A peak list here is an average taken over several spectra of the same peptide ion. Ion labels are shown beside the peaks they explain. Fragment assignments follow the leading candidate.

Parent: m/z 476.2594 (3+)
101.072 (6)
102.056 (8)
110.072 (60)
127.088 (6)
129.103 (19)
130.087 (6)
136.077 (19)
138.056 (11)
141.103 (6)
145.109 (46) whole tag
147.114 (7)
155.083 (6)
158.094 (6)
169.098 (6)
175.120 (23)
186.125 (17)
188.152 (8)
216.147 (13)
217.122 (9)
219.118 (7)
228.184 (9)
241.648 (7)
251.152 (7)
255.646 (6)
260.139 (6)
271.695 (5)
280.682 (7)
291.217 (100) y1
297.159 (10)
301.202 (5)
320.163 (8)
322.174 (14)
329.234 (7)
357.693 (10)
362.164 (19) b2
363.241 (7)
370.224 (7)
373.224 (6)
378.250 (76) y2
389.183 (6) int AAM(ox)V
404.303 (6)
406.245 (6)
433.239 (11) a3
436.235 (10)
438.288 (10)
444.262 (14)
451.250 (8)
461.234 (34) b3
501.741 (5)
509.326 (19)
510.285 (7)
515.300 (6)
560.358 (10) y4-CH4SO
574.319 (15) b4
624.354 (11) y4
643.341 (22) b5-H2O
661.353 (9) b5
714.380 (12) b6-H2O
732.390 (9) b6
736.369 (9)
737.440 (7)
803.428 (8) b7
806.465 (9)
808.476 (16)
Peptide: (itraq4)-GC(cam)VLSAAM(ox)VSK(itraq4) (high, 99%)
Formula: C54[13C]6H107N15[15N]2O18S2
Theoretical neutral mass: 1425.7563 Da
Cleavages seen: 8 of 10

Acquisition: Organism: Plasmodium falciparum. MS/MS fragmentation: HCD.